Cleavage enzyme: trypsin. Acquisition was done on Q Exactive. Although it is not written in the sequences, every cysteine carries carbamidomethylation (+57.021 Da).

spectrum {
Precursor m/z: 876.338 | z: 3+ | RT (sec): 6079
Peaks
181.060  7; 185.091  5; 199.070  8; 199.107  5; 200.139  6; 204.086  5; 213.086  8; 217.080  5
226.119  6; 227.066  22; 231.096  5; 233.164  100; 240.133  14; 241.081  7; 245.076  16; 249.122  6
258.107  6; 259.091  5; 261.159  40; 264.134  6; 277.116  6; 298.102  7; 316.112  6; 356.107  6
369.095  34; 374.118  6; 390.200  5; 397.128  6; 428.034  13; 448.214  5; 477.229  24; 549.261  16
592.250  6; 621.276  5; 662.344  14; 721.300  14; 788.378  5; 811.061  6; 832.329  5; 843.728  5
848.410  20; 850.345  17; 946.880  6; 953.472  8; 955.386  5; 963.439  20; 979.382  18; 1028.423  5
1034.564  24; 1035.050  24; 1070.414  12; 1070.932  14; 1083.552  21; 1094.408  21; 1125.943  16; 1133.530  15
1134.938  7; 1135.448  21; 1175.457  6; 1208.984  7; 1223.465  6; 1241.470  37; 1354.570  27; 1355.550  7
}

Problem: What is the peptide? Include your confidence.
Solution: LFEDDDS(ph)NEKLFDEEEDSNEK
Reliability: probable, 90%

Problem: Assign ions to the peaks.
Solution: 233.164 is a2, 261.159 is b2, 1241.470 is y10, 1354.570 is y11, 477.229 is y4, 227.066 is int ED-18, 1094.408 is y9, 979.382 is y8, 850.345 is y7, 245.076 is int ED, 721.300 is y6, 1070.414 is b18-98^2, 1134.938 is y19-98^2, 241.081 is int EE-18, 249.122 is int FE-28, 277.116 is int FE, 592.250 is y5, 1223.465 is y10-18, 374.118 is int DEE, 946.880 is y15^2, 356.107 is int DEE-18, 955.386 is y16-98^2, 390.200 is b3, 231.096 is int EE-28, 832.329 is y7-18, 259.091 is int EE, 217.080 is int ED-28

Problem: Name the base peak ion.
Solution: m/z 233.164: a2, the first 2 residues (LF), charge 1+, minus CO.

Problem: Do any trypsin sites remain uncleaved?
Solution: missed=1; after K10.